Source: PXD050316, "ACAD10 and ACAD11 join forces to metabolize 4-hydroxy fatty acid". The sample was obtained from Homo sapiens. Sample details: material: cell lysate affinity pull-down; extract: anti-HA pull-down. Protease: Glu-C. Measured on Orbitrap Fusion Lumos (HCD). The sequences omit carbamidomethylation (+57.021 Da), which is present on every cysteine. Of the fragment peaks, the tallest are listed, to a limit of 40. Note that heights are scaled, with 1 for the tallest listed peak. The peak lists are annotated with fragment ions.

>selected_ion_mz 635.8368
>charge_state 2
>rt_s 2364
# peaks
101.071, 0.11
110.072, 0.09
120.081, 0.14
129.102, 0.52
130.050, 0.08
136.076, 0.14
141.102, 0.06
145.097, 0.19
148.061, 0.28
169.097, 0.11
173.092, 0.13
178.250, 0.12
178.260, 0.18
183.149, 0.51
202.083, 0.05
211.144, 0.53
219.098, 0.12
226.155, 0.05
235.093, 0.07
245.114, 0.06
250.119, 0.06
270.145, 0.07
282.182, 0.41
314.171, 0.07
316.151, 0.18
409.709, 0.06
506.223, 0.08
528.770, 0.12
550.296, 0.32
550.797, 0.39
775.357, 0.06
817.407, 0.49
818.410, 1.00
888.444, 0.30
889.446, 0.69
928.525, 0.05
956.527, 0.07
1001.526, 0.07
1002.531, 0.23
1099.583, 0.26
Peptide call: unknown